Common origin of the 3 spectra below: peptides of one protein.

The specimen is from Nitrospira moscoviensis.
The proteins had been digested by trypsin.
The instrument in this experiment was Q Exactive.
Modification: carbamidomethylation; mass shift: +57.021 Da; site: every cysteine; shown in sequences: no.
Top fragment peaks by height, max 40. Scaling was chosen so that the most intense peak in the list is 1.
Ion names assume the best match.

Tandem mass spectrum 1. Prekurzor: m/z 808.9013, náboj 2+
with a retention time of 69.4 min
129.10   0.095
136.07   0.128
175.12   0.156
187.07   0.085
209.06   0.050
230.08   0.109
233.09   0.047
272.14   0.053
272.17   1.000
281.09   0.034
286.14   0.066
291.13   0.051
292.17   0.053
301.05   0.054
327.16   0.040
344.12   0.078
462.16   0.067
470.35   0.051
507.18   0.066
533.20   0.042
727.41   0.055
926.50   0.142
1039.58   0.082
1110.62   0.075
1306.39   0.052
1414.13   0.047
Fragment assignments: y1 +R (175.12); y2 +P (272.17); y6 (727.41); y9 +GAA (926.50); y10 +L (1039.58); y11 +A (1110.62); b3 +GGD (230.08); b4 +N (344.12); b5 +Y (507.18); Imm-Y (136.07)
Best match: GGDNYALGAALLNDPR, very high

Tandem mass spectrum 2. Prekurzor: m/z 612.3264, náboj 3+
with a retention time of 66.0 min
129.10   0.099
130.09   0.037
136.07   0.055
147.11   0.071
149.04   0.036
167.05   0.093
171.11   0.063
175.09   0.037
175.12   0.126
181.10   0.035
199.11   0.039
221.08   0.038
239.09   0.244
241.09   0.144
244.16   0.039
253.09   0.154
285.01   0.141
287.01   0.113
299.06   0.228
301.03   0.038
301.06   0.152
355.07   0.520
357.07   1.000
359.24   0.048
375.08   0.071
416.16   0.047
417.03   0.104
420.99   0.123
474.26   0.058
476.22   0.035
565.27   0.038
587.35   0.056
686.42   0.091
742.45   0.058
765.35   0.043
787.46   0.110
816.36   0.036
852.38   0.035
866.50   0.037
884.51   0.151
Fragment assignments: y1 +R (175.12); y3 +AL (359.24); y4 +D (474.26); y5 +L (587.35); y6 +V (686.42); y7 +T (787.46); y8 +P (884.51); b6 (565.27); b8 +AE (765.35); b9 +S (852.38); b10++ +V (476.22); y8-H2O (866.50)
Best match: EVAGHAAESVPTVLDALR, very high

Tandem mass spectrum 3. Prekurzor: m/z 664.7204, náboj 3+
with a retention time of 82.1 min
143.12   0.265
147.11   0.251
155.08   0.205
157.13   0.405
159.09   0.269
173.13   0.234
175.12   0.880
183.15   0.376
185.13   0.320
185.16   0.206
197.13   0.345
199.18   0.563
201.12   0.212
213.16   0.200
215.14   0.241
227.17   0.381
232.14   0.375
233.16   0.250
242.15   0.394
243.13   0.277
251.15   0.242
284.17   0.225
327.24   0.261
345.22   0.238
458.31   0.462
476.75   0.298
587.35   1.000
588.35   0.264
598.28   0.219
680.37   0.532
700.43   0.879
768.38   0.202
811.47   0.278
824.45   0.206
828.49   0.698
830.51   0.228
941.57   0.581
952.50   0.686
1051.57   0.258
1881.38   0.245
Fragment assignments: y1 +R (175.12); y2 +G (232.14); y3 +L (345.22); y4 +I (458.31); y5 +E (587.35); y6 +I (700.43); y7 +Q (828.49); y8 +L (941.57); b2 +LA (185.13); b3 +G (242.15); b8 (824.45); b9 +Q (952.50); b9++ (476.75); b10 +V (1051.57); y7-NH3 (811.47); b5-H2O++ (233.16); a2 (157.13); int. VL-CO (185.16); int. IL-CO (199.18); int. VL (213.16); int. IE-CO (215.14); int. IL (227.17); int. IE (243.13)
Best match: LAGLKPDEQVLQIEILGR, very high

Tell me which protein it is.
tRNA pseudouridine synthase D (truD, A0A0K2G7H7).

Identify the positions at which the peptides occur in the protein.
LAGLKPDEQVLQIEILGR (113-130), EVAGHAAESVPTVLDALR (151-168), GGDNYALGAALLNDPR (184-199).

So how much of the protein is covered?
52 of the 362 residues, or 14%.